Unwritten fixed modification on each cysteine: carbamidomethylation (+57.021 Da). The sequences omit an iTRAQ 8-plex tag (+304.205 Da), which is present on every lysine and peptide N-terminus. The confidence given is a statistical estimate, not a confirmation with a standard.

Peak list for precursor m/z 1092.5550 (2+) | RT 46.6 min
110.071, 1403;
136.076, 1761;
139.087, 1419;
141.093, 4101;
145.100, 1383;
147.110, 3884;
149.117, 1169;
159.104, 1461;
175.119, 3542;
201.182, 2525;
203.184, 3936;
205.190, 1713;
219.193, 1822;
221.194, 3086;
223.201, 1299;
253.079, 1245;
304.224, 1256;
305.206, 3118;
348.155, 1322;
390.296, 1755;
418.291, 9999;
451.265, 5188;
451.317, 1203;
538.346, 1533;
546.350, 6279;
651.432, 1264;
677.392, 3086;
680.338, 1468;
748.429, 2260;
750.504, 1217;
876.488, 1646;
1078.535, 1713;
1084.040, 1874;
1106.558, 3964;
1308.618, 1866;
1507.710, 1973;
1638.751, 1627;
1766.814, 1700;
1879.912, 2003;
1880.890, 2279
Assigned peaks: y1 = 175.12; y3 = 451.27; y5 = 680.34; y9 = 1106.56; y11 = 1308.62; y13 = 1507.71; y14 = 1638.75; y15 = 1766.81; b1 = 418.29; b2 = 546.35; b3 = 677.39; b4 = 748.43; b5 = 876.49; b7 = 1078.54; a1 = 390.30; p-NH3++ = 1084.04; immonium Y = 136.08
Top candidate: LQMAQSDANQINN(+0.98)LYR
Probability: 95%
Modifications: deamidation on N13 | Molecular formula: C85[13C]7H150N27[15N]O31S | Calculated monoisotopic mass: 2183.0948 Da | Mass error: +0.3 ppm | Backbone bonds with an ion: 9 of 15 | Observed mass: 2183.095 Da | Stretches of unproven order: S6-D7, A8-I11, N12-N13, L14-Y15

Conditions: Organism of origin: Penaeus vannamei. Sample conditions: material: hepatopancreas; treatment: white spot syndrome virus infection; time: 12 h post infection. The protease here was trypsin. What were the spectra measured on? Q Exactive HF.